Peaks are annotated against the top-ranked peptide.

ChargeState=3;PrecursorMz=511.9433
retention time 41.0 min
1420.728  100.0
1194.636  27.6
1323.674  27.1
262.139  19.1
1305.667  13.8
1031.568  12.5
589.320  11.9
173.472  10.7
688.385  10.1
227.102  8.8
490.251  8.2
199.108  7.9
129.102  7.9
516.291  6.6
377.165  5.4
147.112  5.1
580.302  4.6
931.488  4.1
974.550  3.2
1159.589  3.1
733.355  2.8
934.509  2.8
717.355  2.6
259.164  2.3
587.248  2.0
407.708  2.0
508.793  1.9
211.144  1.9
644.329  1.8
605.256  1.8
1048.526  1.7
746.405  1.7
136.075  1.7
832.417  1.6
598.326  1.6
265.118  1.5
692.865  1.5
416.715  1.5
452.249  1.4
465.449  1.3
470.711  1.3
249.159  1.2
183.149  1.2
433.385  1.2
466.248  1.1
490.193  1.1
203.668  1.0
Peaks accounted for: 129.102 [y1-H2O], 136.075 [imm. Y], 147.112 [y1], 183.149 [a2], 199.108 [int. PE-CO], 211.144 [b2], 227.102 [int. PE], 262.139 [y2], 377.165 [y3], 490.251 [y4], 516.291 [y10^2+], 589.320 [y5], 605.256 [int. PEYGGT], 688.385 [y6], 974.550 [y9], 1031.568 [y10], 1194.636 [y11], 1305.667 [y12-H2O], 1323.674 [y12], 1420.728 [y13]
Peptide candidates: {"LPEYGGTKVVLDDK": "99%"}
Elemental formula: C69H112N16O23
Calculated monoisotopic mass: 1532.8086 Da
Mass error: -0.4 ppm
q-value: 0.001
Source protein: 10 kDa heat shock protein, mitochondrial (HSPE1, P61604)
Location: 73-86
Observed mass: 1532.808 Da
Residues the ladder does not order: G6-K8

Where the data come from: The biological material was derived from Homo sapiens. Recorded for this sample: material: B lymphoblastoid cells (EBV-transformed), HLA-DQ8 immunopurified peptides; extract: anti-HLA-DQ immunoaffinity, acid elution. Peptides analyzed as is, no protease digest. Acquisition instrument: Orbitrap Fusion.